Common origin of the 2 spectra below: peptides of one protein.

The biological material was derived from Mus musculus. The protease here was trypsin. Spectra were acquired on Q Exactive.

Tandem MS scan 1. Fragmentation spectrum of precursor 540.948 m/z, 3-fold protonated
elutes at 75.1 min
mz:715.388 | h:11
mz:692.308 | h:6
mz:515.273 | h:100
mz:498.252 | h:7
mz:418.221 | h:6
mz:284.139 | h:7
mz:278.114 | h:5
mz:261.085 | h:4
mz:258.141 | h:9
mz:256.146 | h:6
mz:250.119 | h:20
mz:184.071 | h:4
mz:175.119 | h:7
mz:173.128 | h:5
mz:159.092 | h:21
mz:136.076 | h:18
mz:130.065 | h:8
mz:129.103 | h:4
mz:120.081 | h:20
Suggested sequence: NYLDWLTSIPWGR
ID confidence: firm
Assigned peaks:
y4	515.273
W immonium	159.092
a2	250.119
Y immonium	136.076
y6	715.388
y4²⁺	258.141
int(PW)	284.139
y1	175.119
y4-NH3	498.252
y3	418.221
b5	692.308
int(PW-CO)	256.146
b2	278.114
b2-NH3	261.085

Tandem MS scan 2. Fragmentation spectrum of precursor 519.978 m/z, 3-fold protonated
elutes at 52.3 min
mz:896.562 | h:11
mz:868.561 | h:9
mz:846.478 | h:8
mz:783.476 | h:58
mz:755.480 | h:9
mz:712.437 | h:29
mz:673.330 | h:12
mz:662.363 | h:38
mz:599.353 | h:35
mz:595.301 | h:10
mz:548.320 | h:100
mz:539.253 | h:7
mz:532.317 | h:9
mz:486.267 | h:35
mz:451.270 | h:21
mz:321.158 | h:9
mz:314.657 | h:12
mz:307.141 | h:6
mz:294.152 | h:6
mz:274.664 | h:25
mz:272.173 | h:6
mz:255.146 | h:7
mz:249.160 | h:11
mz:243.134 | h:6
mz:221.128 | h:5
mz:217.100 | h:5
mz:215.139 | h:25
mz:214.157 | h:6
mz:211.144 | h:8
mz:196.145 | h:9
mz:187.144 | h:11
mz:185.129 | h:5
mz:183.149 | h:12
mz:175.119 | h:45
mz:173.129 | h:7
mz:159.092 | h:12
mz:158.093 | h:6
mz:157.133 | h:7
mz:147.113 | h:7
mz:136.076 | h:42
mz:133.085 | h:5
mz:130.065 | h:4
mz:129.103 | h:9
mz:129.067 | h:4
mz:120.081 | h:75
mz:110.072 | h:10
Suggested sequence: TIRDIIALNPLYR
ID confidence: firm
Assigned peaks:
y4	548.320
b7	783.476
y1	175.119
Y immonium	136.076
y5	662.363
b5	599.353
b4	486.267
b6	712.437
b2	215.139
y4²⁺	274.664
y3	451.270
int(PL-CO)	183.149
b8	896.562
a2	187.144
a7	755.480
a8	868.561
y2-NH3	321.158
int(PL)	211.144
y7	846.478
int(IA-CO)	157.133
y1-NH3	158.093
int(IA)	185.129

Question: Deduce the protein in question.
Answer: Lon protease homolog, mitochondrial (Lonp1, Q8CGK3).

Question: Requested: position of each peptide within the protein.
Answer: TIRDIIALNPLYR (288-300), NYLDWLTSIPWGR (449-461).

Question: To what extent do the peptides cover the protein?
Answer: Residues covered: 26; residues in the protein: 949; coverage: 3%.